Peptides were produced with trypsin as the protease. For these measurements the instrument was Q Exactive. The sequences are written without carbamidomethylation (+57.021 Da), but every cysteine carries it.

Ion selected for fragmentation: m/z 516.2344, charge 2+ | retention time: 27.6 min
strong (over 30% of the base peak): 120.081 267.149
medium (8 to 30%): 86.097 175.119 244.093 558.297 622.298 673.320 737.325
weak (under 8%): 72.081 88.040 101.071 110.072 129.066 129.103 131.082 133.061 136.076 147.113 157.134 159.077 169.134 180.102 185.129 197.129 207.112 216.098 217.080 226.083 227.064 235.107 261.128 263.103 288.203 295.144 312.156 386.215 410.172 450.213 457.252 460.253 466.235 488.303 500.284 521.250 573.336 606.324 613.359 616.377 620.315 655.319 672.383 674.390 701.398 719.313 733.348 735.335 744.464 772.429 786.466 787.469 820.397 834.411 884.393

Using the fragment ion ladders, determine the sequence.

Precursor at m/z 516.2344 and 2+, hence neutral mass 1030.454 Da.

y-ion series, C-terminus onward, starting at 19.018 (water plus a proton):
y1 175.119: +156.101 = R
y3 450.213: +275.094 = a gap, perhaps M(+15.99) + Q
y4 521.250: +71.037 = A
y5 622.298: +101.048 = T
y6 737.325: +115.027 = D
y7 884.393: +147.068 = F
End of the y ladder to MH+: 147.07 = F

Start at 1.007 (a proton) and follow the b series from the N-terminus:
b2 295.144: +294.137 = maybe F + F
b3 410.172: +115.028 = D

Combined: FFDTA[gap 275.094]R. These steps give only the mass of each gap.

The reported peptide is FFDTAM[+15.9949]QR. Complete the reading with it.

275.094 Da is M[+15.9949]Q, whose residues add up to 275.094.
The whole peptide comes to 1030.454 Da, against 1030.454 measured.

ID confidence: 99%
What each peak is: imm D (88.040) | imm Q (101.071) | imm F (120.081) | y1 (175.119) | internal DT (217.080) | internal FD-CO (235.107) | y4²⁺ (261.128) | internal FD (263.103) | a2 (267.149) | b2 (295.144) | y3-CH4SO (386.215) | b3 (410.172) | y3 (450.213) | y4-CH4SO (457.252) | y4 (521.250) | y5-CH4SO (558.297) | y5 (622.298) | y6-H2O (719.313) | y6 (737.325) | y7-CH4SO (820.397) | y7 (884.393)